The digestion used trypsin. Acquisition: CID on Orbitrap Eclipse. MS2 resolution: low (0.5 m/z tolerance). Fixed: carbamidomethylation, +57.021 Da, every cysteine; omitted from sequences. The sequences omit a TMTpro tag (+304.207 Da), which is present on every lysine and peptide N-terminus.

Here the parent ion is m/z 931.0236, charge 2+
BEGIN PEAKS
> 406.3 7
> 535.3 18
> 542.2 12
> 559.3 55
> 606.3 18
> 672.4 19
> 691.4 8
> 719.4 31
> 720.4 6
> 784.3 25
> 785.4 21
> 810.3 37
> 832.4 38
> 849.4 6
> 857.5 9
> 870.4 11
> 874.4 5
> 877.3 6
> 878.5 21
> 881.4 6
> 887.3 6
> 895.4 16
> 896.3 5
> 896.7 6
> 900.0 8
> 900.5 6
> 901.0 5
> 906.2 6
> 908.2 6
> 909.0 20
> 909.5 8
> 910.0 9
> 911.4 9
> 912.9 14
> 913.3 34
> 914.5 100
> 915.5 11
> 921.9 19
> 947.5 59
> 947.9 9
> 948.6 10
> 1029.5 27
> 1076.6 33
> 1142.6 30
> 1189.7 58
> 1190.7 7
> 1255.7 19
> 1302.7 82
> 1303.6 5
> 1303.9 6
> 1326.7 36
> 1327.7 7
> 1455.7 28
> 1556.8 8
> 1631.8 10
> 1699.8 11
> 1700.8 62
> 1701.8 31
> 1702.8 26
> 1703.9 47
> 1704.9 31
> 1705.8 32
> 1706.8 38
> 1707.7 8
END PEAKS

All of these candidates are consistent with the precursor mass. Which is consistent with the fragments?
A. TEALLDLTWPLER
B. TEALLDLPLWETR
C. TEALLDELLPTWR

C, peptide TEALLDELLPTWR. Matched b and y ions per candidate: 12 for A, 12 for B and 18 for C.

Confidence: 0.99
Labelled peaks: 406.3 b1 | 535.3 b2 | 542.2 y4-NH3 | 559.3 y4 | 606.3 b3 | 672.4 y5 | 691.4 a4 | 719.4 b4 | 720.4 b4 isotope | 785.4 y6 | 832.4 b5 | 914.5 y7 | 915.5 y7 isotope | 921.9 precursor-H2O++ | 947.5 b6 | 1029.5 y8 | 1076.6 b7 | 1142.6 y9 | 1189.7 b8 | 1190.7 b8 isotope | 1255.7 y10 | 1302.7 b9 | 1303.6 b9 isotope | 1326.7 y11 | 1327.7 y11 isotope | 1455.7 y12